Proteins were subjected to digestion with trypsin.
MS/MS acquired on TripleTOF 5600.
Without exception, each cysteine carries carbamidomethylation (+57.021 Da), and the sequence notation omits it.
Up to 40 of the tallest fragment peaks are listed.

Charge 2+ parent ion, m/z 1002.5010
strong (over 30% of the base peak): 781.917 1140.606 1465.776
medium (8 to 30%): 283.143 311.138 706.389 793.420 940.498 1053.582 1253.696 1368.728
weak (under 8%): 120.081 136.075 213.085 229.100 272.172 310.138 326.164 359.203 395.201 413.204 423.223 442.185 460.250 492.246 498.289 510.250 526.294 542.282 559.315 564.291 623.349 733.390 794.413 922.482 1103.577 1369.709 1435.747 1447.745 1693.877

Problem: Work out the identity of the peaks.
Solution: y2 272.172, y3 359.203, y4 460.250, y5 559.315, y6 706.389, y7 793.420, y8 940.498, y9 1053.582, y10 1140.606, y11 1253.696, y12 1368.728, y13 1465.776, y13^2 733.390, y14^2 781.917, y15 1693.877, b2 311.138, b3 442.185, y8-H2O 922.482, y13-H2O 1447.745, a2 283.143, internal-PD 213.085, internal-MP 229.100, internal-PPD 310.138, internal-PDLS 413.204, internal-PPDL 423.223, imm. F 120.081, imm. Y 136.075

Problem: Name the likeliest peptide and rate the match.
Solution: FYMPPDLSLFSFVTSPR - 99%